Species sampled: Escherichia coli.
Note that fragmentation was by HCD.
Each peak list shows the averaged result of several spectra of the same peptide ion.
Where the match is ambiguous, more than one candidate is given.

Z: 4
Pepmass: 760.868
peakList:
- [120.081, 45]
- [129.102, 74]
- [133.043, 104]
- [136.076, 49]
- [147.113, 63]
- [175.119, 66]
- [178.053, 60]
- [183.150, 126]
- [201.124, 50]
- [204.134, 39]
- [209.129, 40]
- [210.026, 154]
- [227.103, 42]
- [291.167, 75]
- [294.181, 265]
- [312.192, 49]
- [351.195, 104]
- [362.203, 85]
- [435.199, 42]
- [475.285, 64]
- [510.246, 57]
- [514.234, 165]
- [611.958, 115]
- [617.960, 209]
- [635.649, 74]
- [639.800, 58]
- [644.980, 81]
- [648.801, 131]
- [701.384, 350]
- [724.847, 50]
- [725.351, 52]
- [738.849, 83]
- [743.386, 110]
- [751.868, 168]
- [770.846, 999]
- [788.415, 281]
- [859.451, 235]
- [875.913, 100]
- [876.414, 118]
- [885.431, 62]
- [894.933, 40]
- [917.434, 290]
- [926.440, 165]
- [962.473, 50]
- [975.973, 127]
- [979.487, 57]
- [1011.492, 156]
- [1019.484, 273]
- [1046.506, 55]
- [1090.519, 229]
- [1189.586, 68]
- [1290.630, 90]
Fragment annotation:
* 129.10 = y1-18
* 133.04 = C(cam) immonium
* 136.08 = Y immonium
* 147.11 = y1
* 201.12 = internal-TV
* 204.13 = y2
* 227.10 = internal-PE
* 291.17 = y3
* 294.18 = internal-PLT-18
* 312.19 = internal-PLT
* 351.20 = y7^2+
* 362.20 = y4
* 435.20 = b3
* 475.29 = y5
* 510.25 = y10^2+
* 514.23 = b12^3+
* 617.96 = b15^3+
* 639.80 = b10-18^2+
* 648.80 = b10^2+
* 701.38 = y7
* 770.85 = b12^2+
* 788.42 = y8
* 859.45 = y9
* 875.91 = b14^2+
* 876.41 = b14^2+ isotope
* 917.43 = b24^3+
* 926.44 = b15^2+
* 975.97 = b16^2+
* 1011.49 = b17^2+
* 1019.48 = y10
* 1090.52 = y11
* 1189.59 = y12
* 1290.63 = y13
ID: YRDERYPTQSPM(+15.99)PLTVAC(+57.02)ASPELASGK
Reliability: very strong, 99%
Theoretical neutral mass: 3039.4430 Da; From protein: Ribonuclease E (rne, P21513); Residues the ladder does not order: Y1-D3, E4-S10, P11-M12, P13-L14, P21-E22